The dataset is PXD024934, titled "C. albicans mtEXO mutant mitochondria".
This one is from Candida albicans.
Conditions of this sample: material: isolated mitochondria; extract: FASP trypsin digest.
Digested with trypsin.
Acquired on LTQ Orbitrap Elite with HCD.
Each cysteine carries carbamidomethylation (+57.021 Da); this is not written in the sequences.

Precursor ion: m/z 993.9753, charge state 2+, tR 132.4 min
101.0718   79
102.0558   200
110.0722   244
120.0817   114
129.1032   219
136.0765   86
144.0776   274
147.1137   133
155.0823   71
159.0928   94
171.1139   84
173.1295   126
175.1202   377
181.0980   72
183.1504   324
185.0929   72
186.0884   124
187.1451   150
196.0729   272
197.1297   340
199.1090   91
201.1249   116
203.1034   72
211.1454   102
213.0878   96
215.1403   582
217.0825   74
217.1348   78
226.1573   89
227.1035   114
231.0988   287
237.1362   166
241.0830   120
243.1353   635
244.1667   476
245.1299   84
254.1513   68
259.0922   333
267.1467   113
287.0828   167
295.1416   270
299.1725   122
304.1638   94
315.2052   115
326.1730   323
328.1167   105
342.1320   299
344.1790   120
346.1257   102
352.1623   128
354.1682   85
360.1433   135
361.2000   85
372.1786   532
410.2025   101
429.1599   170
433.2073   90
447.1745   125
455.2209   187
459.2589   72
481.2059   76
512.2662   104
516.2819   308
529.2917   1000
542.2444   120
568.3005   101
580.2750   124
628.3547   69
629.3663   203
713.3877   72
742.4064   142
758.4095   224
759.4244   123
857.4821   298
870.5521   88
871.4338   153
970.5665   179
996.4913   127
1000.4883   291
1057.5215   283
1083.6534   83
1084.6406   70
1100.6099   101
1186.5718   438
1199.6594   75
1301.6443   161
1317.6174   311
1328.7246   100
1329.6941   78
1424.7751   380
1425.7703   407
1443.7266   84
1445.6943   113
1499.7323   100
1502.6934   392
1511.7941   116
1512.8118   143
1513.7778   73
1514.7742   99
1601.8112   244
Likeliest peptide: LEEIGQMWEENVPAWR
Confidence: 99%
Modifications: none
Chemical formula: C89H131N23O27S
Matched intensity: 32%
Bonds covered: 11 of 15
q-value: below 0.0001
Observed mass: 1985.936 Da
Order not shown by the fragments: L1-E2, G5-Q6, P13-A14
Marked peaks:
m/z 529.2917: y4
m/z 243.1353: b2
m/z 215.1403: a2
m/z 372.1786: b3
m/z 1186.5718: y9
m/z 1502.6934: y12
m/z 175.1202: y1
m/z 1317.6174: y10
m/z 1000.4883: y8
m/z 102.0558: immonium E
m/z 429.1599: int MWE-H2O
m/z 742.4064: y6
m/z 447.1745: int MWE
m/z 299.1725: int IGQ
m/z 512.2662: y4-NH3
m/z 159.0928: immonium W
m/z 361.2000: y2
m/z 354.1682: b3-H2O
m/z 101.0718: immonium Q
m/z 628.3547: y5
Probable second peptide in the scan: ITEESPEDLIVEIGGSAPK, 2+, precursor 992.51. Ions: y1 147.1137, y2 244.1667, y3 315.2052, y5 459.2589, y6 516.2819, y7 629.3663, y8 758.4095, y9 857.4821, y10 970.5665, y11 1083.6534, y14 1424.7751, y15 1511.7941